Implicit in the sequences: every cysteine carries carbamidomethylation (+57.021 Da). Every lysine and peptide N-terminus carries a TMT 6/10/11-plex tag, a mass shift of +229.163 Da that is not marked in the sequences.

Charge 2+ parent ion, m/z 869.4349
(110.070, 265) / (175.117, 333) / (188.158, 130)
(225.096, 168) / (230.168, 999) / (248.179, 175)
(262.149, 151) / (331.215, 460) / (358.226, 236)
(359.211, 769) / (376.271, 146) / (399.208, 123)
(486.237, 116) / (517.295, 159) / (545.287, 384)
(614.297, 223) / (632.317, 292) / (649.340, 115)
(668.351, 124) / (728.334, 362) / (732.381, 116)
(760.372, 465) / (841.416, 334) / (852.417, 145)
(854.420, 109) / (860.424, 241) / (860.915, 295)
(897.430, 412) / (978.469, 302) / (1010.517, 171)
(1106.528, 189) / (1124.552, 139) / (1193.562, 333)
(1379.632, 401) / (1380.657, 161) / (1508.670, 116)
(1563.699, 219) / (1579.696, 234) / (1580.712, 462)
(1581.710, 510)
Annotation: 175.117 [y1+ +R], 262.149 [y2+ +S], 399.208 [y3+ +H], 486.237 [y4+ +S], 614.297 [y6+ +GA], 728.334 [y7+ +N], 841.416 [y8+ +I], 978.469 [y9+ +H], 1106.528 [y10+ +Q], 1193.562 [y11+ +S], 1379.632 [y12+ +W], 359.211 [b1+ +E], 545.287 [b2+ +W], 632.317 [b3+ +S], 760.372 [b4+ +Q], 897.430 [b5+ +H], 1010.517 [b6+ +I], 1124.552 [b7+ +N], 331.215 [a1+], 517.295 [a2+], 732.381 [a4+], 860.424 [precursor-H2O++], 860.915 [precursor-NH3++], 225.096 [int. SH], 110.070 [immonium H], 230.168 [cleaved tag]
Interpretation: EWSQHINGASHSR 0.99
PTMs: only the fixed ones
Precursor error: +0.4 ppm
Bonds covered: 11 of 12
Measured neutral mass: 1736.855 Da

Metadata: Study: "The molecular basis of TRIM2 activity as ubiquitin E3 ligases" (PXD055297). The study covers Homo sapiens and Mus musculus. The sample: method: TMT isobaric labelling, high pH reversed-phase fractionation, nanoLC-MS/MS DDA; fraction: fraction 10. Digest: trypsin. The peptide ions were fragmented by HCD.